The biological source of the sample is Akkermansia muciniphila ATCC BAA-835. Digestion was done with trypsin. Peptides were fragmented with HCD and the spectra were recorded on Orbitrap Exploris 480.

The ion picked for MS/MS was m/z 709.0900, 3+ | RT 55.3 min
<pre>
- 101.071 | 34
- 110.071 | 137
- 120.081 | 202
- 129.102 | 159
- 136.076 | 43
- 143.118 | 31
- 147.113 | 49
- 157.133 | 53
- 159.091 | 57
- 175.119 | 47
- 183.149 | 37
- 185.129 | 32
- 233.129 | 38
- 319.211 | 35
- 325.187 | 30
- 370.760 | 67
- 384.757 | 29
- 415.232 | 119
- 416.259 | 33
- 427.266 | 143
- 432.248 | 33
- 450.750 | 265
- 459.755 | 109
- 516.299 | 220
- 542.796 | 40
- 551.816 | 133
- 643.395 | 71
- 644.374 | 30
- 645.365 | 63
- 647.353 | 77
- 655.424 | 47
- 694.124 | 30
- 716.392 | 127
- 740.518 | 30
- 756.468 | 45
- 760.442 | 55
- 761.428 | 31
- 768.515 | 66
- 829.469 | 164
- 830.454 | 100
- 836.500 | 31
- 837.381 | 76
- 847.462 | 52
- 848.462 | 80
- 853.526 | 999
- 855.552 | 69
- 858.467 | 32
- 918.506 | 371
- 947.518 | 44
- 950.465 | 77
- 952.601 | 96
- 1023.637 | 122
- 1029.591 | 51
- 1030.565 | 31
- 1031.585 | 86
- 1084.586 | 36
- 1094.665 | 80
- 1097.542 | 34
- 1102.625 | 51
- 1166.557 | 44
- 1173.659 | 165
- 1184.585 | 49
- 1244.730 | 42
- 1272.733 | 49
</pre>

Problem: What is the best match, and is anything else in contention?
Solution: RFETILSALAAVPLNLAVAR
Certainty: 99%

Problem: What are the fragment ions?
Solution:
| m/z | ion |
|---|---|
| 175.119 | y1 |
| 416.259 | y4 |
| 643.395 | y6 |
| 756.468 | y7 |
| 853.526 | y8 |
| 427.266 | y8(2+) |
| 952.601 | y9 |
| 1023.637 | y10 |
| 1094.665 | y11 |
| 647.353 | b5 |
| 760.442 | b6 |
| 847.462 | b7 |
| 918.506 | b8 |
| 459.755 | b8(2+) |
| 1031.585 | b9 |
| 516.299 | b9(2+) |
| 1102.625 | b10 |
| 551.816 | b10(2+) |
| 1173.659 | b11 |
| 1272.733 | b12 |
| 836.500 | y8-17 |
| 829.469 | b7-18 |
| 830.454 | b7-17 |
| 415.232 | b7-18(2+) |
| 450.750 | b8-18(2+) |
| 1244.730 | a12 |
| 157.133 | int. AL-28 |
| 185.129 | int. AL |
| 325.187 | int. PLN |
| 120.081 | F immonium |